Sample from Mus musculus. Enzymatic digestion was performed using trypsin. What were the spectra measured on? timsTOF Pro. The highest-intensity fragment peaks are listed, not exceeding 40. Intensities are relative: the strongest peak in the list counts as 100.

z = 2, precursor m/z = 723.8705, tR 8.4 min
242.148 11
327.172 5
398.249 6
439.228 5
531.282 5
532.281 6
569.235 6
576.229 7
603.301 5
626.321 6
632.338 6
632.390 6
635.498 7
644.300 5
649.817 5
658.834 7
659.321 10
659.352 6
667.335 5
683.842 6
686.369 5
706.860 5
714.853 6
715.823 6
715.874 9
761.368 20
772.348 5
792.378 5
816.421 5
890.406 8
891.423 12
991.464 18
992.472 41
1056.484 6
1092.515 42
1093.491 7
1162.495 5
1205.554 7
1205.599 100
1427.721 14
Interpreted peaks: 531.282: y4, 632.338: y5, 761.368: y6, 890.406: y7, 991.464: y8, 1092.515: y9, 1205.599: y10, 603.301: y10++, 667.335: y11++, 242.148: b2, 686.369: b6
Top candidate: IQLTTEETNELR
Conf.: secure, 99%
Close rivals: n/a
PTMs: none
Formula: C60H103N17O24
Theoretical neutral mass: 1445.7362 Da
Bond coverage: 8 of 11
Neutral mass: 1445.726 Da
Order taken from the database: N9-R12